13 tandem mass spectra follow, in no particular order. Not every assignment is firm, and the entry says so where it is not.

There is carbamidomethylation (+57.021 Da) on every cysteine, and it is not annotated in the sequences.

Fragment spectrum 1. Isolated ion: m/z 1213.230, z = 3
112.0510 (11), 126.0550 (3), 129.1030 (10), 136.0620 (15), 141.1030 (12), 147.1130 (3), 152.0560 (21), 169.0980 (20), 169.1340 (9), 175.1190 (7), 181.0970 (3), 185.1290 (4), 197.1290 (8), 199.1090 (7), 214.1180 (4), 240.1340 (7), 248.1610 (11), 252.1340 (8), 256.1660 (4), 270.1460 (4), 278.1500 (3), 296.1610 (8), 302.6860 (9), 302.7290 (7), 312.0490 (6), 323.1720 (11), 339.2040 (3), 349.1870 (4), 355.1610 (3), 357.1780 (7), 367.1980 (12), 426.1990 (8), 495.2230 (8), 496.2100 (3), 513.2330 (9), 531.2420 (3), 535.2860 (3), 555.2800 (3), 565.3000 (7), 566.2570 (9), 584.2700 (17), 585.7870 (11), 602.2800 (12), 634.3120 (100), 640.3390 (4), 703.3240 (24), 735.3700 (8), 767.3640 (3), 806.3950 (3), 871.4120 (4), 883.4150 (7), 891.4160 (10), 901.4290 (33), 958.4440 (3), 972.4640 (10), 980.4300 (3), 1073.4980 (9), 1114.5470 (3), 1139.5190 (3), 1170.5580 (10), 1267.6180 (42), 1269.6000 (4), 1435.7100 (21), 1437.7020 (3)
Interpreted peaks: 129.1030 = y1-H2O, 141.1030 = int. AP-CO, 147.1130 = y1, 169.0980 = int. AP, 169.1340 = int. PV-CO, 181.0970 = int. PT-H2O, 185.1290 = int. IA, 197.1290 = int. PV, 199.1090 = int. PT, 214.1180 = int. AAA, 240.1340 = b3-H2O, 248.1610 = y2, 252.1340 = int. PAT-H2O, 256.1660 = int. IAA, 270.1460 = int. PAT, 278.1500 = int. PTP-H2O, 296.1610 = int. PTP, 355.1610 = b4-H2O, 357.1780 = int. LGDA, 367.1980 = int. APPT, 426.1990 = b5-H2O, 513.2330 = b6-H2O, 531.2420 = b6, 535.2860 = int. PAPPTA, 555.2800 = int. PATSPT, 565.3000 = int. PPTAPT, 584.2700 = b7-H2O, 585.7870 = y11++, 602.2800 = b7, 634.3120 = y12++, 703.3240 = y6, 871.4120 = b10, 883.4150 = y8-H2O, 901.4290 = y8, 958.4440 = b11, 972.4640 = y9, 1170.5580 = y11, 1267.6180 = y12, 1435.7100 = y14
Best candidate: SLGDASAPATSPTPDSGS(+79.97)PVIAAAPAPPTAPTPNDETK with an M+1 precursor
Estimated confidence: tentative
Other possibilities: SLGDASAPATSPT(+79.97)PDSGSPVIAAAPAPPTAPTPNDETK with an M+1 precursor [doubtful]; SLGDASAPATSPTPDS(+79.97)GSPVIAAAPAPPTAPTPNDETK with an M+1 precursor [doubtful]; SLGDASAPATS(+79.97)PTPDSGSPVIAAAPAPPTAPTPNDETK with an M+1 precursor [doubtful]
Neutral mass: 3636.668 Da (M+1 peak)

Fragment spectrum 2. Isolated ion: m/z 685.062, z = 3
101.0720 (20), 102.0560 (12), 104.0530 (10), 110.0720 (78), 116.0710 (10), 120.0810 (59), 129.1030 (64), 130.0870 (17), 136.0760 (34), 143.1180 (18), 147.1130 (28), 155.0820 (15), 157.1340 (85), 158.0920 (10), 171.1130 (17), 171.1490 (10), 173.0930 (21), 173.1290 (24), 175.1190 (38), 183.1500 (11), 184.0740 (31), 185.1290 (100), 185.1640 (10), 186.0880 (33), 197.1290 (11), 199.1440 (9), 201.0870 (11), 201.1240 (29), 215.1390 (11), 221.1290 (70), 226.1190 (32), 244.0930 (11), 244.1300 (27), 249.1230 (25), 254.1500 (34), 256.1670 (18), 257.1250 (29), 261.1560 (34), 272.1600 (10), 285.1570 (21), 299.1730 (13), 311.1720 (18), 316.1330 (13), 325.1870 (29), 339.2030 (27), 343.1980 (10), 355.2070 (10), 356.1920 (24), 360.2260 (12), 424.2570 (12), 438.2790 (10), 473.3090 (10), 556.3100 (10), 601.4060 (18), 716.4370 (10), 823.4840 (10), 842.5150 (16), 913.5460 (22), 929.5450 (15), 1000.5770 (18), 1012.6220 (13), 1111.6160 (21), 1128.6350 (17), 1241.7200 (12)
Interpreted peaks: 101.0720 = imm. Q, 129.1030 = y1-H2O, 130.0870 = y1-NH3, 147.1130 = y1, 157.1340 = a2, 185.1290 = b2, 244.1300 = y2-NH3, 254.1500 = int. ATV-H2O, 256.1670 = b3, 257.1250 = int. ANA, 261.1560 = y2, 272.1600 = int. ATV, 285.1570 = int. VAN, 299.1730 = int. NAI, 339.2030 = b4-H2O, 343.1980 = y3-NH3, 356.1920 = int. VANA, 360.2260 = y3, 438.2790 = b5-H2O, 473.3090 = y4, 556.3100 = y10-NH3++, 601.4060 = y5, 716.4370 = y6, 929.5450 = y8, 1000.5770 = y9, 1111.6160 = y10-NH3, 1128.6350 = y10, 1241.7200 = y11
Best candidate: LAATVVANAIQANVDKLVNK with an M+1 precursor
Estimated confidence: tentative
Other possibilities: LAATVVAN(+0.98)AIQANVDKLVNK [tentative]
Neutral mass: 2052.164 Da (M+1 peak)

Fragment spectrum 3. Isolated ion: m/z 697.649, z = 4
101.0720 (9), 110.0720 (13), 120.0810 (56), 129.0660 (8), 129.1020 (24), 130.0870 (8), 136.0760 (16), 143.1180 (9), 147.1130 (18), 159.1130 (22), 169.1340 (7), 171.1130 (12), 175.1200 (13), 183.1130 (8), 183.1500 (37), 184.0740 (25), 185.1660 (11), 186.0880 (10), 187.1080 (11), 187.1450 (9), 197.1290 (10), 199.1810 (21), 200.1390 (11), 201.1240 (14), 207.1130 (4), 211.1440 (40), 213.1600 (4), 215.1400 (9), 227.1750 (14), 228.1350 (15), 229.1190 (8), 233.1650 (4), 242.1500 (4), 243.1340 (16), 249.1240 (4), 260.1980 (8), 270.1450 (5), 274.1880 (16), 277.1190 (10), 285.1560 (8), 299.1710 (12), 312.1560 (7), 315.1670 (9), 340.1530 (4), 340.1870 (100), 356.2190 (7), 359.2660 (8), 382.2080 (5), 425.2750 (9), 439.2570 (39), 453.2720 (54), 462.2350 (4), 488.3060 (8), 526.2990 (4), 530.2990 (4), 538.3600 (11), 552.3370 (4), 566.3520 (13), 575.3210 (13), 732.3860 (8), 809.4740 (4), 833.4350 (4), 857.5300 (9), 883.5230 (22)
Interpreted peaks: 101.0720 = imm. Q, 120.0810 = imm. F, 129.1020 = y1-H2O, 130.0870 = y1-NH3, 147.1130 = y1, 207.1130 = a2, 260.1980 = y2, 359.2660 = y3, 462.2350 = b4, 488.3060 = y4, 575.3210 = b5, 809.4740 = y7-NH3, 883.5230 = y8
Best candidate: FSNLLLGAGLNLFEVTTLGQPLEVIK with an M+1 precursor
Estimated confidence: fairly confident
Other possibilities: FSNLLLGAGLN(+0.98)LFEVTTLGQPLEVIK [doubtful]
PTMs: none
Neutral mass: 2786.567 Da (M+1 peak)

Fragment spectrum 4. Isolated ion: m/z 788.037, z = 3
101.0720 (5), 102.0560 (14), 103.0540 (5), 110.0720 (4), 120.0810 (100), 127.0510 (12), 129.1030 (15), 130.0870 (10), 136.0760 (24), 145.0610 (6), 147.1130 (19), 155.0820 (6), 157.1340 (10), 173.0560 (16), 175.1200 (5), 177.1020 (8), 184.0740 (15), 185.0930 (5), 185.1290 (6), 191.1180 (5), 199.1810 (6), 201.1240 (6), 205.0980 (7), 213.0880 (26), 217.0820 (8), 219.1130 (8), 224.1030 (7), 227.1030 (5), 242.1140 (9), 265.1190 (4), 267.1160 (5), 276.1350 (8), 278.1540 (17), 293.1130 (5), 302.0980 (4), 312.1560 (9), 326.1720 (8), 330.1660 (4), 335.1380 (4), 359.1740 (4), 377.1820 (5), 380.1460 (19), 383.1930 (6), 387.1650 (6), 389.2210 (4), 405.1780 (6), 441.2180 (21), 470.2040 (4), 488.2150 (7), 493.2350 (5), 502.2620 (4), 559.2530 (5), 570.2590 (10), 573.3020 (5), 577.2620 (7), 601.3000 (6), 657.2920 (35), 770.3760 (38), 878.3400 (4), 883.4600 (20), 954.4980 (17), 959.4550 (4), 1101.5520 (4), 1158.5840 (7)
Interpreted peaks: 102.0560 = imm. E, 120.0810 = imm. F, 129.1030 = y1-H2O, 130.0870 = y1-NH3, 136.0760 = imm. Y, 145.0610 = a2, 147.1130 = y1, 155.0820 = int. PG, 157.1340 = int. AI-CO, 173.0560 = b2, 177.1020 = int. GF-CO, 185.0930 = int. PD-CO, 185.1290 = int. AI, 191.1180 = int. FA-CO, 201.1240 = int. LS, 205.0980 = int. GF, 213.0880 = int. PD, 217.0820 = int. SE, 219.1130 = int. FA, 224.1030 = int. PGS-H2O, 227.1030 = int. EP, 242.1140 = int. PGS, 265.1190 = int. YT, 276.1350 = int. GFA, 278.1540 = y2, 293.1130 = int. EY, 302.0980 = b3, 312.1560 = int. LSE-H2O, 326.1720 = int. PDL, 330.1660 = int. LSE, 377.1820 = y6-NH3++, 380.1460 = int. SEY, 383.1930 = int. PDLG, 389.2210 = int. LGFA, 405.1780 = int. PGSY, 441.2180 = y3, 570.2590 = y4, 577.2620 = int. PGSYTA, 601.3000 = int. PDLGFA, 657.2920 = y5, 770.3760 = y6, 883.4600 = y7, 954.4980 = y8, 1158.5840 = y10
Best candidate: GDEPGSYTAPDLGFAILSEYMK with an M+1 precursor
Estimated confidence: confident
PTMs: none
Neutral mass: 2361.089 Da (M+1 peak)

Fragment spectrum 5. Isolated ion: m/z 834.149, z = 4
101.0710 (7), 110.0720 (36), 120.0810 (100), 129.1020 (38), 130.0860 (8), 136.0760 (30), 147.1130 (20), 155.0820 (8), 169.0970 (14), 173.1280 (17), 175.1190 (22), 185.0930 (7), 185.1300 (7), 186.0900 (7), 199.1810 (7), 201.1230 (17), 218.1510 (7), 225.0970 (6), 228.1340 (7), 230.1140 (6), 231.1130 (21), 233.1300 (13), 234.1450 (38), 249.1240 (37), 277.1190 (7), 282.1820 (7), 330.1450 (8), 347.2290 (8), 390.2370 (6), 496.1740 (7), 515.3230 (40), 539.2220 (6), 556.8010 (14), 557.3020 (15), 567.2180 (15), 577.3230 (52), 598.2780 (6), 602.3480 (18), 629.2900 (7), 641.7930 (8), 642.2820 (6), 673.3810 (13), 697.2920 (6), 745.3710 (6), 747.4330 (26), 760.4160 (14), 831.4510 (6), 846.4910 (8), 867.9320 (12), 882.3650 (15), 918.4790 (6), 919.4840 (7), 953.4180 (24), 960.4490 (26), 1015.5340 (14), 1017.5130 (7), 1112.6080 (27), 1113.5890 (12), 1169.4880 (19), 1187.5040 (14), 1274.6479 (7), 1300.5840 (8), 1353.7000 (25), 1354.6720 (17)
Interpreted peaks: 110.0720 = imm. H, 120.0810 = imm. F, 129.1020 = y1-H2O, 130.0860 = y1-NH3, 147.1130 = y1, 155.0820 = int. PG, 169.0970 = int. PA, 185.0930 = int. SP, 185.1300 = int. LA, 201.1230 = y4-NH3++, 225.0970 = int. SH, 230.1140 = int. ASA, 234.1450 = y2, 282.1820 = int. PAL, 347.2290 = y3, 515.3230 = y5, 556.8010 = y12++, 557.3020 = y12++ M+1, 602.3480 = y6, 641.7930 = b13-H2O++, 642.2820 = b13-NH3++, 673.3810 = y7, 697.2920 = b7, 760.4160 = y8, 831.4510 = y9, 882.3650 = b9, 918.4790 = y10, 919.4840 = y10 M+1, 953.4180 = b10, 960.4490 = y21++, 1015.5340 = y11, 1112.6080 = y12, 1169.4880 = b12-H2O, 1187.5040 = b12, 1300.5840 = b13, 1353.7000 = y15
Best candidate: GNDSVSHANAFSLLADAGDHPGSPPSASASPALSK with an M+1 precursor
Estimated confidence: confident
PTMs: none
Neutral mass: 3332.567 Da (M+1 peak)

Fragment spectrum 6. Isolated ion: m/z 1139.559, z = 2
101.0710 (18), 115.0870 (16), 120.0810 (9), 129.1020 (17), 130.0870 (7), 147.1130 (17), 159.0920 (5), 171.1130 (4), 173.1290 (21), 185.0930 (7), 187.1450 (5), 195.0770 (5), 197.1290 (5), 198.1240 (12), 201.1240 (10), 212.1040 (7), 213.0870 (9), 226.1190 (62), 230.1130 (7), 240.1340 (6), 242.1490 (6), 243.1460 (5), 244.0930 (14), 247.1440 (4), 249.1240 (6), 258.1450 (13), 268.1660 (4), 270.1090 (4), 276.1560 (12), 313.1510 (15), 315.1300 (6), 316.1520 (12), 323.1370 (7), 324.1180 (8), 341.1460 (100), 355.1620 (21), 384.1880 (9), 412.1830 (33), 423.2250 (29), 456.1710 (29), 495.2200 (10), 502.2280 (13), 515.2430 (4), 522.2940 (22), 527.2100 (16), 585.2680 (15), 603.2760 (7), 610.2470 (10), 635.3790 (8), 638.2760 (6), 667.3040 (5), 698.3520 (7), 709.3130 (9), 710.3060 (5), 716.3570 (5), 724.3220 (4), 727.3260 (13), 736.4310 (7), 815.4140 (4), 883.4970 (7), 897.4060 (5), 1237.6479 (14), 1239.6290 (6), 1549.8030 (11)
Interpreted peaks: 101.0710 = imm. Q, 120.0810 = imm. F, 129.1020 = y1-H2O, 130.0870 = y1-NH3, 147.1130 = y1, 173.1290 = a2, 201.1240 = b2, 258.1450 = y2-H2O, 276.1560 = y2, 313.1510 = int. PNT, 315.1300 = int. QDA, 316.1520 = b3, 341.1460 = int. DPQ, 355.1620 = int. PQE, 384.1880 = int. APNT, 412.1830 = int. PQDA, 423.2250 = y3, 456.1710 = int. DPQD, 502.2280 = int. PQEF, 522.2940 = y4, 603.2760 = int. PQEFT, 635.3790 = y5, 638.2760 = b6-H2O, 667.3040 = int. PNTPQE, 709.3130 = b7-H2O, 710.3060 = b7-NH3, 727.3260 = b7, 736.4310 = y6, 883.4970 = y7, 1237.6479 = y10, 1549.8030 = y13
Best candidate: TVDPQDAPNTPQEFTIVFEK with an M+2 precursor
Estimated confidence: confident
PTMs: none
Neutral mass: 2277.103 Da (M+2 peak)

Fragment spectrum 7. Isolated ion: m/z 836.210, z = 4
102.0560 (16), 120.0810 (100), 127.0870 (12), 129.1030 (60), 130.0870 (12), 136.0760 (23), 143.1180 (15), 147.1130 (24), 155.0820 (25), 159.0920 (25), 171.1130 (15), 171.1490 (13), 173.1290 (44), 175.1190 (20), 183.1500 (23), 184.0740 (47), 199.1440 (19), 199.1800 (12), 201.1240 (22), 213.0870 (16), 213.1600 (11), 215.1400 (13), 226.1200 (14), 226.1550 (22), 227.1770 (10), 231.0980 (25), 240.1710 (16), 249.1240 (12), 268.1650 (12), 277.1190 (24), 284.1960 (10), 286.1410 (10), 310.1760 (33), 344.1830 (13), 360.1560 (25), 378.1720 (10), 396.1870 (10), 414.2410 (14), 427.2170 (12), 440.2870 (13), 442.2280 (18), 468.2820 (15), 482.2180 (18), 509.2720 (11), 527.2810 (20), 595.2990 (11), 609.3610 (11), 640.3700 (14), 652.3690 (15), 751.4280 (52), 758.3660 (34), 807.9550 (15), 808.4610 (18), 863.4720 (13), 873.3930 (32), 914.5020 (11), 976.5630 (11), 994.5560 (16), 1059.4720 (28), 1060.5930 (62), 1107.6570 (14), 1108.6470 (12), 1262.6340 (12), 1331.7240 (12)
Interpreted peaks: 102.0560 = imm. E, 120.0810 = imm. F, 129.1030 = y1-H2O, 130.0870 = y1-NH3, 136.0760 = imm. Y, 147.1130 = y1, 173.1290 = a2, 201.1240 = b2, 226.1200 = int. PAG, 268.1650 = int. IGP, 284.1960 = int. LIG, 286.1410 = int. GID, 310.1760 = y2, 344.1830 = int. TEL, 427.2170 = int. PESI, 440.2870 = a5, 442.2280 = int. KPES, 468.2820 = b5, 527.2810 = int. PAGSTL, 609.3610 = y5, 652.3690 = int. PKPESI, 807.9550 = y15++, 808.4610 = y15++ M+1, 863.4720 = b10-H2O, 994.5560 = b11, 1060.5930 = y9, 1331.7240 = y12
Best candidate: SIGPIPAGSTLIFETELIGIDGVPKPESIVYK with an M+1 precursor
Estimated confidence: fairly confident
PTMs: none
Neutral mass: 3340.811 Da (M+1 peak)

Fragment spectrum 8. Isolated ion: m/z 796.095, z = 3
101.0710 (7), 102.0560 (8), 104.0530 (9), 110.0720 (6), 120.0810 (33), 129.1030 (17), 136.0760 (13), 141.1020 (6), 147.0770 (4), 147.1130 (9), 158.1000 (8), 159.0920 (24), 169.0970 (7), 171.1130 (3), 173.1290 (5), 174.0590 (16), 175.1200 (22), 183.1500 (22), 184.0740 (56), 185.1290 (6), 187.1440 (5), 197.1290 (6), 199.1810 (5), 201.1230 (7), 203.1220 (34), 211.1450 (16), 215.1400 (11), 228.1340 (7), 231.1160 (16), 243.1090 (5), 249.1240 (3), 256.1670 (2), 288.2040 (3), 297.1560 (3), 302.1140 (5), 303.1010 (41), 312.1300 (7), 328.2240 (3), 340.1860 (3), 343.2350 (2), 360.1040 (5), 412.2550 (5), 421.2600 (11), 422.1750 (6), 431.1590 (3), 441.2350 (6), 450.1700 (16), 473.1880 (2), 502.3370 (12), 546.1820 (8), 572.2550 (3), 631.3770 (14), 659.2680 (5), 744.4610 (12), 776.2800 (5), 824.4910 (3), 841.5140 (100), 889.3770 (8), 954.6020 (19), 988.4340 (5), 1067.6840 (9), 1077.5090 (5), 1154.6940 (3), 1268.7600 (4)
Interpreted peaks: 101.0710 = imm. Q, 102.0560 = imm. E, 104.0530 = imm. M, 159.0920 = imm. W, 173.1290 = int. SL-CO, 175.1200 = y1, 183.1500 = int. LP-CO, 187.1440 = int. TL-CO, 197.1290 = int. TL-H2O, 201.1230 = int. SL, 203.1220 = a2, 211.1450 = int. LP, 215.1400 = int. TL, 228.1340 = int. VQ, 231.1160 = b2, 243.1090 = int. QN, 288.2040 = y2, 302.1140 = int. WD, 328.2240 = int. TLI, 340.1860 = int. PLE, 360.1040 = int. DED, 412.2550 = y7-H2O++, 421.2600 = y7++, 431.1590 = int. WDE, 441.2350 = int. PLET, 473.1880 = int. DEDL, 502.3370 = y4, 546.1820 = int. WDED, 631.3770 = y5, 744.4610 = y6, 776.2800 = b6, 824.4910 = y7-NH3, 841.5140 = y7, 889.3770 = b7, 954.6020 = y8, 988.4340 = b8, 1067.6840 = y9, 1268.7600 = y11
Best candidate: MVWDEDLVQNSLLPLETLIR with an M+2 precursor
Estimated confidence: confident
PTMs: none
Neutral mass: 2385.263 Da (M+2 peak)

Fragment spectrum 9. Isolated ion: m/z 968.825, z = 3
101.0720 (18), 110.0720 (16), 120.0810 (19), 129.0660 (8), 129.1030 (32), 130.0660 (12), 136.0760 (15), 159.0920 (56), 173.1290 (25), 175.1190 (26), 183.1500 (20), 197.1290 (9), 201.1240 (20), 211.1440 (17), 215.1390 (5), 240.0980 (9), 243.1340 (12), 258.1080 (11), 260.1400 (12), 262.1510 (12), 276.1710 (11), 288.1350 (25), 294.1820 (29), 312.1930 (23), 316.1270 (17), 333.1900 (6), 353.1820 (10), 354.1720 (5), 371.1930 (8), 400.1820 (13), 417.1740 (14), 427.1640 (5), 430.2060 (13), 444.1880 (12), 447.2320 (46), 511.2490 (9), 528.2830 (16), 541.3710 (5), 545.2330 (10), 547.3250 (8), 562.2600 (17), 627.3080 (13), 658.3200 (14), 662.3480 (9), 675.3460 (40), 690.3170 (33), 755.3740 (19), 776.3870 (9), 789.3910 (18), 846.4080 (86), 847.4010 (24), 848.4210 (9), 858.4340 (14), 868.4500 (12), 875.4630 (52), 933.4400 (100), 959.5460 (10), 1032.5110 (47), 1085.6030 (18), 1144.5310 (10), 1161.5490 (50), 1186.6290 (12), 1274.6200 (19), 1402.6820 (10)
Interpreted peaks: 101.0720 = imm. Q, 120.0810 = imm. F, 159.0920 = imm. W, 173.1290 = a2, 175.1190 = y1, 183.1500 = int. PI-CO, 197.1290 = int. VP, 201.1240 = b2, 211.1440 = int. PI, 215.1390 = int. IT, 240.0980 = int. EQ-H2O, 243.1340 = int. IE, 258.1080 = int. EQ, 260.1400 = int. TW-CO, 262.1510 = y2, 276.1710 = int. FK, 288.1350 = int. TW, 294.1820 = int. PIT-H2O, 312.1930 = int. PIT, 316.1270 = int. WE, 333.1900 = y3, 353.1820 = int. EQI-H2O, 371.1930 = int. EQI, 400.1820 = int. ADNV, 417.1740 = int. TWE, 430.2060 = y4-NH3, 444.1880 = int. WEQ, 447.2320 = y4, 545.2330 = y5-NH3, 547.3250 = b5, 562.2600 = y5, 662.3480 = b6, 690.3170 = y6, 755.3740 = int. PITWEQ, 776.3870 = b7, 789.3910 = y7, 846.4080 = y8, 858.4340 = b8-NH3, 875.4630 = b8, 933.4400 = y9, 1032.5110 = y10, 1085.6030 = b10, 1144.5310 = y11-NH3, 1161.5490 = y11, 1274.6200 = y12, 1402.6820 = y13
Best candidate: TVFKADNVPITWEQIEVSGVQDNASR with an M+1 precursor
Estimated confidence: confident
PTMs: none
Neutral mass: 2903.453 Da (M+1 peak)

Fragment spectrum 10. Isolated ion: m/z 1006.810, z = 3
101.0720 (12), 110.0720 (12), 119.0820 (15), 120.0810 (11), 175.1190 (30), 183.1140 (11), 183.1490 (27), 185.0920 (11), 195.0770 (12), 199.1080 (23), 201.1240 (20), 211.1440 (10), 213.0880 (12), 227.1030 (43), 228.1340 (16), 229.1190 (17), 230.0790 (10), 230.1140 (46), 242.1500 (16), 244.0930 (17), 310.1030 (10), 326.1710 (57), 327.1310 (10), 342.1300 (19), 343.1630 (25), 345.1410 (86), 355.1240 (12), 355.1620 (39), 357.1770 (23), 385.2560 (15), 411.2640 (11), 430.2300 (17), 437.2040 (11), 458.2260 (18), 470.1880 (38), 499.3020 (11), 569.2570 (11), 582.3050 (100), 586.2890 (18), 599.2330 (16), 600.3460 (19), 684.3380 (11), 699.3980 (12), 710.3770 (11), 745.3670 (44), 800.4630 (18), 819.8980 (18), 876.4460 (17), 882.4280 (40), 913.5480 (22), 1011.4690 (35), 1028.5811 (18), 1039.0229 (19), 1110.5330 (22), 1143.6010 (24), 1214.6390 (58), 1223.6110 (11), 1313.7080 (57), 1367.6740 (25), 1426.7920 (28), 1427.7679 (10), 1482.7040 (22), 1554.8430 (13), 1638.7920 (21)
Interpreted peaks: 101.0720 = imm. Q, 110.0720 = imm. H, 120.0810 = imm. F, 175.1190 = y1, 228.1340 = b2, 326.1710 = int. PID, 327.1310 = int. NDP, 342.1300 = int. DPE, 343.1630 = b3, 355.1620 = int. PEQ, 470.1880 = int. DPEQ, 569.2570 = b5, 582.3050 = y4, 599.2330 = int. PEQDE, 684.3380 = y11++, 745.3670 = y5, 819.8980 = y14++, 876.4460 = y15++, 882.4280 = y6, 1011.4690 = y7, 1039.0229 = y18++, 1110.5330 = y8, 1223.6110 = y9, 1367.6740 = y11, 1482.7040 = y12, 1638.7920 = y14
Best candidate: LNDPEQDEPIDIGVDGSLVEHYPYFR with an M+1 precursor
Estimated confidence: fairly confident
PTMs: none
Neutral mass: 3017.408 Da (M+1 peak)

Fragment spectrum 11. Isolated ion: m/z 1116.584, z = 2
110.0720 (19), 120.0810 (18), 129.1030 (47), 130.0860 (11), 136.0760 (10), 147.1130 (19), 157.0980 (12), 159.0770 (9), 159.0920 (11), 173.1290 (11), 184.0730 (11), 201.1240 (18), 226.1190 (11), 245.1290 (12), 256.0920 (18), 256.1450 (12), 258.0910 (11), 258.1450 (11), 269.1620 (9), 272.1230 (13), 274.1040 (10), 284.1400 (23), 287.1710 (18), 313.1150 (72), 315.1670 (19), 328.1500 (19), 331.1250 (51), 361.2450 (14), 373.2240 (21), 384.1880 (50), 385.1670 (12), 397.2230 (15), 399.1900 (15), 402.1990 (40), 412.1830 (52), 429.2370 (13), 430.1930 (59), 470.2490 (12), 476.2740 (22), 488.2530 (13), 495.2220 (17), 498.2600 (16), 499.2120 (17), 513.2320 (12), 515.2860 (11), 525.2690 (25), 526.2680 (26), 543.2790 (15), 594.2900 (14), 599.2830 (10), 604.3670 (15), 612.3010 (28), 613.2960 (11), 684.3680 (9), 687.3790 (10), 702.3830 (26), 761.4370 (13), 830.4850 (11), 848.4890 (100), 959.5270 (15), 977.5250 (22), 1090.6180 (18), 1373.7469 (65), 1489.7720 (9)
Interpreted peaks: 120.0810 = imm. F, 129.1030 = y1-H2O, 130.0860 = y1-NH3, 147.1130 = y1, 157.0980 = int. GV, 159.0770 = int. GT, 159.0920 = imm. W, 173.1290 = int. LS-CO, 201.1240 = int. LS, 245.1290 = int. PF, 256.0920 = b3-H2O, 256.1450 = int. PW-CO, 258.1450 = int. TGV, 274.1040 = b3, 284.1400 = int. PW, 313.1150 = b4-H2O, 315.1670 = int. GTGV, 331.1250 = b4, 361.2450 = y3, 373.2240 = int. PFK, 397.2230 = int. PWL, 402.1990 = a5, 412.1830 = b5-H2O, 429.2370 = int. LSID, 430.1930 = b5, 476.2740 = y4, 488.2530 = int. PFKD, 515.2860 = a6, 525.2690 = b6-H2O, 526.2680 = int. PWLE, 543.2790 = b6, 604.3670 = y5, 612.3010 = b7-H2O, 687.3790 = y11++, 702.3830 = int. PFKDTL, 830.4850 = y7-H2O, 848.4890 = y7, 959.5270 = y8-H2O, 977.5250 = y8, 1090.6180 = y9, 1373.7469 = y11
Best candidate: DGTGVLSIDPWLEPFKDTLK with an M+1 precursor
Estimated confidence: confident
PTMs: none
Neutral mass: 2231.153 Da (M+1 peak)

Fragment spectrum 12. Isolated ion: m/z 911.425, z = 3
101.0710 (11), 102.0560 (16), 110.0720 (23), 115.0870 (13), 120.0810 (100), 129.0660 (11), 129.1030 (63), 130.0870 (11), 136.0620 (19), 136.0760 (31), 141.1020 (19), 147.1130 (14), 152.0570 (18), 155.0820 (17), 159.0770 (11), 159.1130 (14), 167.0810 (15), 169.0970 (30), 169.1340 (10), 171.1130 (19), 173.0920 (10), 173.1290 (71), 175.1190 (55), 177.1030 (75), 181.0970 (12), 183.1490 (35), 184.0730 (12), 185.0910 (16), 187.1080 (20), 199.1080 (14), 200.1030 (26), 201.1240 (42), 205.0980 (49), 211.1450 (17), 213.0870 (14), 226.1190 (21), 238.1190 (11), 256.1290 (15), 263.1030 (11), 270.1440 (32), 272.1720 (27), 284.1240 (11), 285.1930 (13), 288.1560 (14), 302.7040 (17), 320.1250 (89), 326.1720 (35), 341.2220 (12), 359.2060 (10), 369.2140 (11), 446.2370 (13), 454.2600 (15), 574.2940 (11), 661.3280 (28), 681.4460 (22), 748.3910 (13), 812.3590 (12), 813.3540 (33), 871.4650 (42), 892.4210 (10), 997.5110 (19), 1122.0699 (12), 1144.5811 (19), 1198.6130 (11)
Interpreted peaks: 101.0710 = imm. Q, 120.0810 = imm. F, 175.1190 = y1, 177.1030 = a2, 205.0980 = b2, 284.1240 = int. DAP, 320.1250 = b3, 326.1720 = int. PLD, 359.2060 = y3, 446.2370 = y4, 574.2940 = y5, 661.3280 = y6, 871.4650 = y8, 997.5110 = y10-H3PO4, 1122.0699 = y22-H3PO4++, 1144.5811 = y11-H3PO4
Best candidate: GFDAPLDSTGLDATKFGS(+79.97)PISQSPSR with an M+1 precursor
Estimated confidence: fairly confident
PTMs: phosphorylation on S18
Neutral mass: 2731.253 Da (M+1 peak)

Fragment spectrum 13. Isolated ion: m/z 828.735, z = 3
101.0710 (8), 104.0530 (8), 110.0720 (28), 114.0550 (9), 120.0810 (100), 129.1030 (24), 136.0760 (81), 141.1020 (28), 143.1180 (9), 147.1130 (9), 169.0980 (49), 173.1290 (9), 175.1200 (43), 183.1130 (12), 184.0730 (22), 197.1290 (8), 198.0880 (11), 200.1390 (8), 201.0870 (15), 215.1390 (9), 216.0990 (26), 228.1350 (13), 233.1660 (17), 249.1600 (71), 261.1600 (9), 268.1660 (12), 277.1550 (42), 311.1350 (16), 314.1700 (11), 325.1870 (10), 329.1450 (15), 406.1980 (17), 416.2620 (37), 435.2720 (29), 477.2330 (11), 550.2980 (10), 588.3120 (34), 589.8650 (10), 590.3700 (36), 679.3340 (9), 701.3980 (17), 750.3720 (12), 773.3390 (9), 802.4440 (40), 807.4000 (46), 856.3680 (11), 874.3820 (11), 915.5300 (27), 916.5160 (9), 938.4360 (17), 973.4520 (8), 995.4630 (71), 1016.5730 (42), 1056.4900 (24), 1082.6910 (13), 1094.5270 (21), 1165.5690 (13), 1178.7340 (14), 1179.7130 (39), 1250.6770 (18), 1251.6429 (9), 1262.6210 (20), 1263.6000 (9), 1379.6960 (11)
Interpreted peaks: 101.0710 = imm. Q, 104.0530 = imm. M, 110.0720 = imm. H, 120.0810 = imm. F, 175.1200 = y1, 228.1350 = int. AVG, 233.1660 = a2, 261.1600 = b2, 268.1660 = int. PAV, 325.1870 = int. PAVG, 435.2720 = y3, 550.2980 = y4, 679.3340 = y5, 750.3720 = y6, 773.3390 = b6, 807.4000 = y7, 856.3680 = b7-H2O, 874.3820 = b7, 938.4360 = y8, 973.4520 = b8, 995.4630 = y9, 1056.4900 = b9-H2O, 1094.5270 = y10, 1165.5690 = y11, 1262.6210 = y12
Best candidate: FISHCQTVTFPAVGMGAEDFLR with an M+1 precursor
Estimated confidence: confident
PTMs: only the fixed ones
Neutral mass: 2483.183 Da (M+1 peak)

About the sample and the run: Biological source: Neurospora crassa. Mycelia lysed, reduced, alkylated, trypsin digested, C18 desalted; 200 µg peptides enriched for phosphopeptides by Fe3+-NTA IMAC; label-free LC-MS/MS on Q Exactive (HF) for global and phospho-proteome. The proteins had been digested by trypsin.